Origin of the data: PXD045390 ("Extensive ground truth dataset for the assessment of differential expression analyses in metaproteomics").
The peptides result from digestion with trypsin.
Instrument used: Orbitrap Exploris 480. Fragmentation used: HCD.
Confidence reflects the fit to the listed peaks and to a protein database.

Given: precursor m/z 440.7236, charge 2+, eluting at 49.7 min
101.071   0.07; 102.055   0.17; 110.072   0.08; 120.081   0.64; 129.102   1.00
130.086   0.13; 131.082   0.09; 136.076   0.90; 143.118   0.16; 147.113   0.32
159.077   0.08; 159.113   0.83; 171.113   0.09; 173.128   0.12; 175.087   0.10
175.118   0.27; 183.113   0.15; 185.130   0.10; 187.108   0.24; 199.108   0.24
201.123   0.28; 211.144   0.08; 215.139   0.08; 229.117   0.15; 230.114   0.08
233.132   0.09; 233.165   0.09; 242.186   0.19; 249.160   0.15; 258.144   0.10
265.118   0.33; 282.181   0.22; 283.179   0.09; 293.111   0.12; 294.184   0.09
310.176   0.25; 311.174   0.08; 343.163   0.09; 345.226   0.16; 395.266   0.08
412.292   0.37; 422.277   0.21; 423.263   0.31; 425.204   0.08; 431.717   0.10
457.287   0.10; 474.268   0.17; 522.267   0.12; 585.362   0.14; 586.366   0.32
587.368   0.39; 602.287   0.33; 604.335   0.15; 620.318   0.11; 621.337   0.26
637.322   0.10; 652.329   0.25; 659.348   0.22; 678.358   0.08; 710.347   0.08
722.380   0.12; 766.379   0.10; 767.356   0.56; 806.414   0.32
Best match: IDNLDYK, firm, 99%
Molecular formula: C39H61N9O14 | Theoretical neutral mass: 879.4338 Da | Error: -1.3 ppm | Explained intensity: 30% | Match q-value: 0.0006
Peak labels: y1 147.113 | y2 310.176 | y3 425.204 | y5 652.329 | y6 767.356 | b2 229.117 | b3 343.163 | y1-18 129.102 | y1-17 130.086 | a2 201.123 | precursor-18^2 431.717 | immonium Y 136.076
Apparently also in the isolation window: SVAGTVFSDGKPR [z=3] - y1 175.118 | b2 187.108 | b3 258.144 | y4 457.287 | y6 659.348 | y7 806.414